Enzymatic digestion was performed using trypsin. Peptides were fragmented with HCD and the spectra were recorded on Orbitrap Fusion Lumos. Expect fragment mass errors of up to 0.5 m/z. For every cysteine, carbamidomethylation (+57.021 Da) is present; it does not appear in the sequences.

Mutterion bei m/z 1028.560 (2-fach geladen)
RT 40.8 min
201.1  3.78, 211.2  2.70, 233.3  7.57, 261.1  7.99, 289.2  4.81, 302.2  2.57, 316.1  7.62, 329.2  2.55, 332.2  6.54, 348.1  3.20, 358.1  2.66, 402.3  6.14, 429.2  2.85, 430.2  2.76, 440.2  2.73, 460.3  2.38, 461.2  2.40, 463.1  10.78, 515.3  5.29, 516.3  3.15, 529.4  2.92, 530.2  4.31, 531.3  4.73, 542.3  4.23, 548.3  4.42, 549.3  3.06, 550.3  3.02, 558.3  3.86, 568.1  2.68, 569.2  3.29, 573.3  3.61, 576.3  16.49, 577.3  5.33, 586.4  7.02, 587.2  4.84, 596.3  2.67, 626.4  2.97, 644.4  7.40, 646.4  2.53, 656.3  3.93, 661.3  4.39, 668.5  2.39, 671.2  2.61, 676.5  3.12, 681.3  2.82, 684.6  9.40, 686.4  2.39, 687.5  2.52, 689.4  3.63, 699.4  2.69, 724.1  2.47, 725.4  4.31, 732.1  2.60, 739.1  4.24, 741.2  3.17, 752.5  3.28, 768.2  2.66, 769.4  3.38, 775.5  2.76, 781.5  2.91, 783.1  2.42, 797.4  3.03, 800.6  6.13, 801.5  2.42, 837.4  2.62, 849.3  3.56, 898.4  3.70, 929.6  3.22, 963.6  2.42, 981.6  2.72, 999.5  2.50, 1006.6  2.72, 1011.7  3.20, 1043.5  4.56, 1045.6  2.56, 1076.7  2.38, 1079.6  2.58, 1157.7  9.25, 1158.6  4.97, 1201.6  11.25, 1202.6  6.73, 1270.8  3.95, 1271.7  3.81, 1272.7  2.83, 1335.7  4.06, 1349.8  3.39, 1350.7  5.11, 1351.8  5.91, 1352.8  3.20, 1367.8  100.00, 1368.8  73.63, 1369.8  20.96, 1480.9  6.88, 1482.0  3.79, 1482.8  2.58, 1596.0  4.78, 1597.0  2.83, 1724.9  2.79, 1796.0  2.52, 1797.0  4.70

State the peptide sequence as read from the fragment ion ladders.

The precursor sits at m/z 1028.560 with charge 2+, so the neutral mass is 2055.105 Da.

y series, C-terminal residue first, counted from water plus a proton (19.018):
y2 289.2: +270.2 = possibly N + R (order not shown)
y3 402.3: +113.1 = L/I
y4 515.3: +113.0 = L/I
y5 586.4: +71.1 = A
y7 800.6: +214.2 = possibly D + V, or L/I + T (order not shown)
y8 929.6: +129.0 = E
y10 1157.7: +228.1 = possibly D + L/I, or E + V, or M + P, or N + N (order not shown)
y11 1270.8: +113.1 = L/I
y12 1367.8: +97.0 = P
y13 1480.9: +113.1 = L/I
y14 1596.0: +115.1 = D
y15 1724.9: +128.9 = E
y16 1796.0: +71.1 = A
From the final y ion to the whole peptide (MH+): 260.1 = possibly E + M, or F + L/I, or L/I + M(+15.99), or P + Y (order not shown)

b series, N-terminal residue first, counted from a proton (1.007):
b2 261.1: +260.1 = possibly E + M, or F + L/I, or L/I + M(+15.99), or P + Y (order not shown)
b3 332.2: +71.1 = A
b4 461.2: +129.0 = E
b5 576.3: +115.1 = D
b6 689.4: +113.1 = L/I

What the steps support is [gap 260.1]AEDLPL[gap 228.1]E[gap 214.2]ALL[gap 270.2]; they leave the rest open. Read L as L or I.

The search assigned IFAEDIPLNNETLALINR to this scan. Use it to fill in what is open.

Gap 260.1 -> IF (260.152)
Gap 228.1 -> NN (228.086)
Gap 214.2 -> TL (214.132)
Gap 270.2 -> NR (270.144)
Peptide mass: 2055.100 Da (calculated).

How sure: very strong, 99%
Labelled peaks:
233.3 → a2
261.1 → b2
289.2 → y2
332.2 → b3
402.3 → y3
461.2 → b4
515.3 → y4
548.3 → a5
558.3 → b5-18
576.3 → b5
577.3 → b5 M+1
586.4 → y5
684.6 → y12(2+)
689.4 → b6
800.6 → y7
801.5 → y7 M+1
929.6 → y8
1157.7 → y10
1158.6 → y10 M+1
1270.8 → y11
1271.7 → y11 M+1
1349.8 → y12-18
1350.7 → y12-17
1367.8 → y12
1368.8 → y12 M+1
1480.9 → y13
1482.0 → y13 M+1
1596.0 → y14
1597.0 → y14 M+1
1724.9 → y15
1796.0 → y16